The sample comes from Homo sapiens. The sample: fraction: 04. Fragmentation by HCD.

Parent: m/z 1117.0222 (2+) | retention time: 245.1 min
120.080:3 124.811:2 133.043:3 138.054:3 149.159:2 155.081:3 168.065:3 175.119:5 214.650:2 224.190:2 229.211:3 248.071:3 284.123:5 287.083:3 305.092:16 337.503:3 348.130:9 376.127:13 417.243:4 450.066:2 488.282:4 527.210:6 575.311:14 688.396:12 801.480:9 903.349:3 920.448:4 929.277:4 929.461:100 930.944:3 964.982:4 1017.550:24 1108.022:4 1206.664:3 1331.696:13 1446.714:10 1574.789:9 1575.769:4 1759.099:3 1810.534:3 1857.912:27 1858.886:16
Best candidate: C[Carbamidomethyl]SGAPGEQDSQVSEILSALER
Confidence in the match: 0.99
Modified residues: carbamidomethylation on C1 | Protein match: EMILIN-1 (EMILIN1, Q9Y6C2) | Protein's organism: Homo sapiens | Observed mass: 2232.030 Da
Peak assignments: 175.119: y1, 417.243: y3, 488.282: y4, 575.311: y5, 688.396: y6, 801.480: y7, 1017.550: y9, 1331.696: y12, 1574.789: y14, 1857.912: y17, 929.461: y17(2+), 964.982: y18(2+), 248.071: b2, 305.092: b3, 376.127: b4, 920.448: y17-18(2+), 287.083: b3-18, 133.043: a1, 348.130: a4, 1108.022: parent-18(2+), 155.081: int(PG), 284.123: int(PGE), 527.210: int(PGEQD)